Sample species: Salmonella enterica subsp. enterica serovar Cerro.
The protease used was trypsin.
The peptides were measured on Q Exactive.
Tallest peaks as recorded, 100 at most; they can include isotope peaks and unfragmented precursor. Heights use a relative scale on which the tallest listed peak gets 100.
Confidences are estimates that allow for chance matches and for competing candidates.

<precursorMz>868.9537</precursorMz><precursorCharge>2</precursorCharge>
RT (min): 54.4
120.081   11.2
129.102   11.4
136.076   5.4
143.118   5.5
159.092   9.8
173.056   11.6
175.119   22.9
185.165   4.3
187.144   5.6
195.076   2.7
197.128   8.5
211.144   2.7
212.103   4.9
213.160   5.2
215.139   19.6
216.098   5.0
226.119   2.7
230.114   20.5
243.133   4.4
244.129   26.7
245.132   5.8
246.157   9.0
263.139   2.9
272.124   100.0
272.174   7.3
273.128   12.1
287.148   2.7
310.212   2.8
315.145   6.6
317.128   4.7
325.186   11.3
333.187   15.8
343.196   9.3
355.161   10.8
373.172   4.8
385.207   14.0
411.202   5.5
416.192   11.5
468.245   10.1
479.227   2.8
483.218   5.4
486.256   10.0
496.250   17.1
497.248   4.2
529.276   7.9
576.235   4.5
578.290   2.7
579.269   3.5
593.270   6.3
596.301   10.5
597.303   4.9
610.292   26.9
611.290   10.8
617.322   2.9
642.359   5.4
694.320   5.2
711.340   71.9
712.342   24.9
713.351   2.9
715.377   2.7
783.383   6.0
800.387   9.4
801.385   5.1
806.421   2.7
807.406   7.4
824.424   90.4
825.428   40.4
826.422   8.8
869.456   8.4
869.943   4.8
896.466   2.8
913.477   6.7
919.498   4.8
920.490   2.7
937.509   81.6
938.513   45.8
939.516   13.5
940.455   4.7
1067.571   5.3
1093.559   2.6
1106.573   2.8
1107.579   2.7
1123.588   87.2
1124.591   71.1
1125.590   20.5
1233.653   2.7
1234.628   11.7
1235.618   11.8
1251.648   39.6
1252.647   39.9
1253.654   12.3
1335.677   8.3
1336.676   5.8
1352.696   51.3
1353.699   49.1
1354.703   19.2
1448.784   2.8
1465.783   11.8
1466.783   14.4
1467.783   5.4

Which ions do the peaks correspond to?
175.119: y1; 246.157: y2; 333.187: y3; 496.250: y4; 610.292: y5; 711.340: y6; 824.424: y7; 937.509: y8; 1123.588: y9; 1251.648: y10; 1352.696: y11; 1465.783: y12; 173.056: b2; 272.124: b3; 385.207: b4; 486.256: b5; 800.387: b7; 913.477: b8; 479.227: y4-NH3; 593.270: y5-NH3; 694.320: y6-NH3; 806.421: y7-H2O; 807.406: y7-NH3; 919.498: y8-H2O; 920.490: y8-NH3; 1234.628: y10-NH3; 617.322: y10-H2O^2+; 1335.677: y11-NH3; 468.245: b5-H2O; 596.301: b6-H2O; 244.129: a3; 185.165: internal-VL-CO; 187.144: internal-LT-CO; 197.128: internal-LT-H2O; 212.103: internal-TQ-H2O; 213.160: internal-VL; 215.139: internal-LT; 216.098: internal-TN; 230.114: internal-TQ; 287.148: internal-QW-CO; 315.145: internal-QW; 325.186: internal-LTQ-H2O; 343.196: internal-LTQ; 416.192: internal-TQW; 529.276: internal-LTQW; 136.076: imm. Y; 159.092: imm. W; 245.132: a3 isotope; 273.128: b3 isotope; 497.248: y4 isotope; 597.303: b6-H2O isotope; 611.290: y5 isotope; 712.342: y6 isotope; 713.351: y6 2nd isotope; 801.385: b7 isotope; 825.428: y7 isotope; 938.513: y8 isotope; 939.516: y8 2nd isotope; 1124.591: y9 isotope; 1125.590: y9 2nd isotope; 1252.647: y10 isotope; 1253.654: y10 2nd isotope; 1336.676: y11-NH3 isotope; 1353.699: y11 isotope; 1354.703: y11 2nd isotope; 1466.783: y12 isotope; 1467.783: y12 2nd isotope

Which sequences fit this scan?
DGVLTQWLLTNYSAR (99%)

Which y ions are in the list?
y1, y2, y3, y4, y5, y6, y7, y8, y9, y10, y11 and y12.

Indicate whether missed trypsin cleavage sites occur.
There are none.

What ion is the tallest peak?
mz=272.124; ion=b3; description=the first 3 residues (DGV), charge 1+

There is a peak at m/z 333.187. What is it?
The signal at m/z 333.187 is annotated y3: the last 3 residues (SAR), charge 1+.